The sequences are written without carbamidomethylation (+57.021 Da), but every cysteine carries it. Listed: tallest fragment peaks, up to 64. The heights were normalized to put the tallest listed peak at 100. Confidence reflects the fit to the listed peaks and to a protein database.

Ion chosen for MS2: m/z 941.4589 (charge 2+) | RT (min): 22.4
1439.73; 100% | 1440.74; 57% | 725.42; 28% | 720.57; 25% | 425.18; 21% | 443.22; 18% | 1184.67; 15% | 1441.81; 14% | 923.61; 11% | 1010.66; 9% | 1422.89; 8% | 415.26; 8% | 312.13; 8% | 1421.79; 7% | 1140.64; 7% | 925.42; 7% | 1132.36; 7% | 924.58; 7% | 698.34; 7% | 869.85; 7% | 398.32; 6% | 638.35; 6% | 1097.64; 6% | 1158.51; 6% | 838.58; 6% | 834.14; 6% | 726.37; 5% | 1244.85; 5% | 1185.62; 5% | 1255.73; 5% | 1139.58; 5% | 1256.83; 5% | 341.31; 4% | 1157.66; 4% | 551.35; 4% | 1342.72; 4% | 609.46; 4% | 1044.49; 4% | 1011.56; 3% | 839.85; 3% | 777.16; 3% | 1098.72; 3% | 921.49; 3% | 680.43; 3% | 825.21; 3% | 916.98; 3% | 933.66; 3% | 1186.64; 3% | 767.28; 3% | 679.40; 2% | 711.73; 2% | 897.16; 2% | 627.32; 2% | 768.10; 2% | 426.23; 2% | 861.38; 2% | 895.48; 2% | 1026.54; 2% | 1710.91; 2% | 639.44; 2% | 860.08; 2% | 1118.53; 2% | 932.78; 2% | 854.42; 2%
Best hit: SGAGGLPSASSATLSSSSTTR (99%)
Share of listed intensity explained: 79% | Bond coverage: 12 of 20 | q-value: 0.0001 | Taxon: Trypanosoma brucei | Observed mass: 1880.903 Da | Order not shown by the fragments: S1-A3, A12-T13, S17-R21
Peak assignments:
1439.73; 100% (y(15)) | 1440.74; 57% (y(15) isotope) | 725.42; 28% (y(7)) | 720.57; 25% (y(15)^2+) | 425.18; 21% (b(6)-18) | 443.22; 18% (b(6)) | 1184.67; 15% (y(12)) | 1441.81; 14% (?) | 923.61; 11% (?) | 1010.66; 9% (y(10)) | 1422.89; 8% (y(15)-17) | 415.26; 8% (a(6)) | 312.13; 8% (b(5)-18) | 1421.79; 7% (y(15)-18) | 1140.64; 7% (b(14)-17) | 925.42; 7% (b(12)-18) | 1132.36; 7% (?) | 924.58; 7% (?) | 698.34; 7% (b(9)) | 869.85; 7% (?) | 398.32; 6% (?) | 638.35; 6% (y(6)) | 1097.64; 6% (y(11)) | 1158.51; 6% (?) | 838.58; 6% (y(8)) | 834.14; 6% (y(18)^2+) | 726.37; 5% (y(7) isotope) | 1244.85; 5% (?) | 1185.62; 5% (y(12) isotope) | 1255.73; 5% (y(13)) | 1139.58; 5% (b(14)-18) | 1256.83; 5% (y(13) isotope) | 341.31; 4% (?) | 1157.66; 4% (b(14)) | 551.35; 4% (y(5)) | 1342.72; 4% (y(14)) | 609.46; 4% (b(8)-18) | 1044.49; 4% (b(13)) | 1011.56; 3% (y(10) isotope) | 839.85; 3% (?) | 777.16; 3% (y(16)^2+) | 1098.72; 3% (y(11) isotope) | 921.49; 3% (y(9)-18) | 680.43; 3% (b(9)-18) | 825.21; 3% (?) | 916.98; 3% (?) | 933.66; 3% (?) | 1186.64; 3% (?) | 767.28; 3% (?) | 679.40; 2% (?) | 711.73; 2% (?) | 897.16; 2% (?) | 627.32; 2% (b(8)) | 768.10; 2% (?) | 426.23; 2% (?) | 861.38; 2% (?) | 895.48; 2% (?) | 1026.54; 2% (b(13)-18) | 1710.91; 2% (?) | 639.44; 2% (y(6) isotope) | 860.08; 2% (?) | 1118.53; 2% (?) | 932.78; 2% (?) | 854.42; 2% (b(11)-18)

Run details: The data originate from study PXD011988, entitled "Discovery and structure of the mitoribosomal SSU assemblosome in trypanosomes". Source organism: Trypanosoma brucei brucei TREU927. The sample: strain: TREU927; material: affinity-purified mitoribosomal small subunit assembly intermediate. Protease for the digest: trypsin. Instrument: LTQ Orbitrap Elite. The fragment scans are low resolution (about ±0.5 m/z).